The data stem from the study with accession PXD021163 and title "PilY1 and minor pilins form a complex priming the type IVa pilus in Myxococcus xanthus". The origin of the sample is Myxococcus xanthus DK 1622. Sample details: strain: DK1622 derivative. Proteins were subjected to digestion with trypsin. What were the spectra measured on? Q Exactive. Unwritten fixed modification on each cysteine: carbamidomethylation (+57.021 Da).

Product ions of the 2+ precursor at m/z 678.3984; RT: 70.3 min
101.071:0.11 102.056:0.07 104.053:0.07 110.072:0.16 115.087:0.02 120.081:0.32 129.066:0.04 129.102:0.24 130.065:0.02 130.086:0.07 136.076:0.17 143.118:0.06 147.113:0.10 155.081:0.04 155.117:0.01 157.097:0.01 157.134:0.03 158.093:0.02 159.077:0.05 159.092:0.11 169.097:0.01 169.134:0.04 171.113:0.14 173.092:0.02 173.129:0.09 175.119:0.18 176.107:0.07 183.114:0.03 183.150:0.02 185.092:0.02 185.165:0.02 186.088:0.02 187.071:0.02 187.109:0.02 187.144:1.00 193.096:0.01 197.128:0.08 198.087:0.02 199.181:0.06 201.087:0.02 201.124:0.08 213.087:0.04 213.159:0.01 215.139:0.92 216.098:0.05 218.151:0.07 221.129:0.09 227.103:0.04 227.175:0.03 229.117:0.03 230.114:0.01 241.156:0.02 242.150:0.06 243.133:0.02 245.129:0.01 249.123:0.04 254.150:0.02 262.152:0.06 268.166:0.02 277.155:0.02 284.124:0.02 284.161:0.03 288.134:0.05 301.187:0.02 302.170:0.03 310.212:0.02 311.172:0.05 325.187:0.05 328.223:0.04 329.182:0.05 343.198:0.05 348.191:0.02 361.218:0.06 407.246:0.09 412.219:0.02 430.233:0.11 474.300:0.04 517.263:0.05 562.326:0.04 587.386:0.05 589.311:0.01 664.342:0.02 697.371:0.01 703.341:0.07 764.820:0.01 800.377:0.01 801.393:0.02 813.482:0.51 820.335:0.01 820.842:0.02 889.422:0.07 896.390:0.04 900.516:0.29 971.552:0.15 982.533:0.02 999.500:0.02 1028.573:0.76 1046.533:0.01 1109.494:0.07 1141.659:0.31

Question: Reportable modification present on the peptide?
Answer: Negative.

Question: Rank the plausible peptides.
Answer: {"TLIGASPELLVSR": "very strong"}

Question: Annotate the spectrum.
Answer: 175.119 y1, 262.152 y2, 361.218 y3, 474.300 y4, 587.386 y5, 813.482 y7, 407.246 y7^2, 900.516 y8, 971.552 y9, 1028.573 y10, 1141.659 y11, 215.139 b2, 328.223 b3, 158.093 y1-NH3, 562.326 y11-H2O^2, 197.128 b2-H2O, 310.212 b3-H2O, 187.144 a2, 101.071 internal-GA-CO, 129.066 internal-GA, 143.118 internal-IG-CO, 157.097 internal-SP-CO, 159.077 internal-AS, 169.097 internal-VS-H2O, 171.113 internal-IG, 185.092 internal-SP, 185.165 internal-LV-CO, 187.109 internal-VS, 198.087 internal-GAS-H2O, 199.181 internal-LI-CO, 213.159 internal-LV, 216.098 internal-GAS, 227.103 internal-PE, 227.175 internal-LI, 242.150 internal-IGA, 243.133 internal-EL, 329.182 internal-IGAS, 102.056 imm. E
Probably co-isolated: FTGYWWSPDAK (2+, m/z 679.31): 147.113 y1, 218.151 y2, 249.123 b2, 430.233 y4, 517.263 y5, 703.341 y6, 889.422 y7